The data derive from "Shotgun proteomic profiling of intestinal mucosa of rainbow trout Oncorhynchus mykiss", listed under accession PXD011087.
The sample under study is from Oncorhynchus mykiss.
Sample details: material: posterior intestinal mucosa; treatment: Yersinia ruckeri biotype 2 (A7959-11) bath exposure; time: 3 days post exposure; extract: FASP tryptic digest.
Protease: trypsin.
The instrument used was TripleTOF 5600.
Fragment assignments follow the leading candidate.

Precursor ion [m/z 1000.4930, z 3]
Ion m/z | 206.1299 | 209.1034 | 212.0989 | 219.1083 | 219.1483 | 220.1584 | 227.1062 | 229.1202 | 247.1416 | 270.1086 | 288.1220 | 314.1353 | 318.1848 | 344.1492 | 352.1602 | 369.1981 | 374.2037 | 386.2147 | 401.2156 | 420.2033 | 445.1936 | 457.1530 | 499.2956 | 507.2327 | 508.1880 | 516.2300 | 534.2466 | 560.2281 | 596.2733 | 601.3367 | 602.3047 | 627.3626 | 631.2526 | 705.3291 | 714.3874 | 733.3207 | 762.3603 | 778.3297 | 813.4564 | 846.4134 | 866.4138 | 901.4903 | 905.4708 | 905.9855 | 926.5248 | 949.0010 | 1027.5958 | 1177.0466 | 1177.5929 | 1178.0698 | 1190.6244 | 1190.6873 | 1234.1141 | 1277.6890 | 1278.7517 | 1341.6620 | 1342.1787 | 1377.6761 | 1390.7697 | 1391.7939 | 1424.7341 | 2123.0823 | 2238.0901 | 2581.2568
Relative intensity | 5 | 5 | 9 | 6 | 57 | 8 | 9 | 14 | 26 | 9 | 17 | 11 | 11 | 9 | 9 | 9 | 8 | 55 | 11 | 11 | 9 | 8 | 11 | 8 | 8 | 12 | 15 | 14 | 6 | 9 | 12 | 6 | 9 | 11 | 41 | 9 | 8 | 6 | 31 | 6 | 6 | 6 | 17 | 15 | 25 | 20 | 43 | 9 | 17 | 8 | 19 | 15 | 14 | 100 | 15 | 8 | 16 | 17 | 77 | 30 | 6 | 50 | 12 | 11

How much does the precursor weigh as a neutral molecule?
Using (m/z − 1.00728) × 3, the mass is 2998.457 Da.

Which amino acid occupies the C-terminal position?
Arginine (R).

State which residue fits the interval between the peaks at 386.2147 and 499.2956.
The gap is 113.0809, which matches leucine or isoleucine (L/I), residue mass 113.0841.

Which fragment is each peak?
386.2147 (y3), 499.2956 (y4), 627.3626 (y5), 714.3874 (y6), 813.4564 (y7), 926.5248 (y8), 1027.5958 (y9), 1277.6890 (y11), 1390.7697 (y12), 905.4708 (y16²⁺), 949.0010 (y17²⁺), 2123.0823 (y19), 2238.0901 (y20), 2581.2568 (y23), 1341.6620 (y24²⁺), 247.1416 (b2), 318.1848 (b3), 534.2466 (b5), 762.3603 (b7), 401.2156 (b4-H2O), 1178.0698 (b22-H2O²⁺), 219.1483 (a2), 209.1034 (int(AH)), 229.1202 (int(DL)), 314.1353 (int(PES)), 445.1936 (int(TDLD)), 457.1530 (int(DDPE))

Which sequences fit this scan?
VFATDLDDPESPNAHLSYTLVSQIPNR (almost certain)

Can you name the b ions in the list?
b2, b3, b5 and b7.